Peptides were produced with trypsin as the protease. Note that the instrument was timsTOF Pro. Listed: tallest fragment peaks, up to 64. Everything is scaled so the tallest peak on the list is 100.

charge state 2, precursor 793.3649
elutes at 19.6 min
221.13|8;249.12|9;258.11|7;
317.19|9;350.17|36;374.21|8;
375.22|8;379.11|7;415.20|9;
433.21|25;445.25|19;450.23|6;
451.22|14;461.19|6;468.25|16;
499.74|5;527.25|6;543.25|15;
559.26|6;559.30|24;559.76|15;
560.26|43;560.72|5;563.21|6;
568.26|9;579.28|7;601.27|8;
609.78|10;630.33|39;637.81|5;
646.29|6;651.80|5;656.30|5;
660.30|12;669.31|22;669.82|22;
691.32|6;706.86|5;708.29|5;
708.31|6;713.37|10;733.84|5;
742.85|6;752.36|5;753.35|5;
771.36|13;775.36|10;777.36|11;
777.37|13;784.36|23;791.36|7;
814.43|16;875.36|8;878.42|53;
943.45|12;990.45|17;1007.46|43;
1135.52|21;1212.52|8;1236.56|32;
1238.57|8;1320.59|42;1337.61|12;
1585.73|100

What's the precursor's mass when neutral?
1584.715 Da, which is the difference m/z − 1.00728 multiplied by 2.

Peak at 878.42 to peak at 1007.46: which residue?
That is a gap of 129.04, so it matches glutamate (E) (residue mass 129.04).

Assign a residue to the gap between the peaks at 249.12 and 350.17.
gap=101.05; residue=threonine (T); residue mass=101.05

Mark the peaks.
  317.19 y3 +AAR
  374.21 y4 +G
  445.25 y5 +A
  559.30 y6 +N
  630.33 y7 +A
  777.37 y8 +M[+15.9949]
  878.42 y9 +T
  1007.46 y10 +E
  1135.52 y11 +Q
  568.26 y11++
  1236.56 y12 +T
  1337.61 y13 +T
  669.31 y13++
  742.85 y14++ +F
  249.12 b2 +TF
  350.17 b3 +T
  451.22 b4 +T
  579.28 b5 +Q
  1212.52 b11
  713.37 y8-CH4SO
  559.26 y11-H2O++
  609.78 y12-H2O++
  1320.59 y13-NH3
  660.30 y13-H2O++
  733.84 y14-H2O++
  433.21 b4-H2O
  791.36 b7-H2O
  221.13 a2
  784.36 precursor-H2O++
  1585.73 precursor
  258.11 int(QE)
  669.82 y13++ iso1

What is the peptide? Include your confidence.
1. TFTTQETM[+15.9949]ANAGAAR | 0.99